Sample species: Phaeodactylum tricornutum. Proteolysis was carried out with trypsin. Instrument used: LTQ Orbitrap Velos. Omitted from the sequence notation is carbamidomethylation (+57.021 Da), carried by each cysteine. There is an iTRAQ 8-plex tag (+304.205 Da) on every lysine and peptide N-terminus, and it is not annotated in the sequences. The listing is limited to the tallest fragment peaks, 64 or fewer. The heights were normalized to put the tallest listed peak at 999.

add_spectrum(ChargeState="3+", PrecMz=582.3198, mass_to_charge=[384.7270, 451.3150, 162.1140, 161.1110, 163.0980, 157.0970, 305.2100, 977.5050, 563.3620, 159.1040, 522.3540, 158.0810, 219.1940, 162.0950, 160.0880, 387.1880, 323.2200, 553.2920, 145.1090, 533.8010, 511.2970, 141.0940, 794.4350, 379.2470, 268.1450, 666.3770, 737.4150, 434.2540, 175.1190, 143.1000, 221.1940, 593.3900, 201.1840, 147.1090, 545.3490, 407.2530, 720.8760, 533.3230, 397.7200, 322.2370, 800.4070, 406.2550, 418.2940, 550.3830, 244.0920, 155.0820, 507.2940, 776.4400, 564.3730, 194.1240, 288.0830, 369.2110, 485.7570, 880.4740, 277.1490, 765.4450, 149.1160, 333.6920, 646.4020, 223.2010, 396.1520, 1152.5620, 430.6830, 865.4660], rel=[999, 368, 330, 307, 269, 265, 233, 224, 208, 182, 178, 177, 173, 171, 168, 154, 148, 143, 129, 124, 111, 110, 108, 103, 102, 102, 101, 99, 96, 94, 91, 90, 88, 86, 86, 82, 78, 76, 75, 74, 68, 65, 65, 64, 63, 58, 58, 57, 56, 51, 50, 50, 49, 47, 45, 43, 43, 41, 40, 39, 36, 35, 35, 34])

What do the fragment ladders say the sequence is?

The 3+ precursor ion, m/z 582.3198, has neutral mass 1743.938 Da.

y ladder (C-terminus first), start = water + proton (19.018):
y1 451.3150: +432.2972 = K(+304.21)
y2 522.3540: +71.0390 = A
y3 593.3900: +71.0360 = A
y5 765.4450: +172.0550 = a gap (could be D + G, in either order)
y6 880.4740: +115.0290 = D
From the last y ion to the intact peptide (MH+): 864.47 = unidentified residues

For the b series, read from the N-terminus and start from a proton (1.007):
b1 406.2550: +405.2477 = T with the terminal +304.21
b2 553.2920: +147.0370 = M(+15.99)
b3 666.3770: +113.0850 = L/I
b4 737.4150: +71.0380 = A
b5 794.4350: +57.0200 = G
b6 865.4660: +71.0310 = A

The steps fix TM[Oxidation]LAGAD<172.0550>AAK, where a mass stands for residues that they leave open. L is written for L/I.

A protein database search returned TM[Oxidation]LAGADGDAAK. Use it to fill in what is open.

Gap 172.0550 -> GD (172.048)
The peptide's calculated mass is 1743.929 Da.

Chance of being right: 0.99
Peaks accounted for: 305.2100 = cleaved tag | 406.2550 = b1 | 451.3150 = y1 | 522.3540 = y2 | 553.2920 = b2 | 593.3900 = y3 | 666.3770 = b3 | 737.4150 = b4 | 765.4450 = y5 | 794.4350 = b5 | 865.4660 = b6 | 880.4740 = y6 | 1152.5620 = b9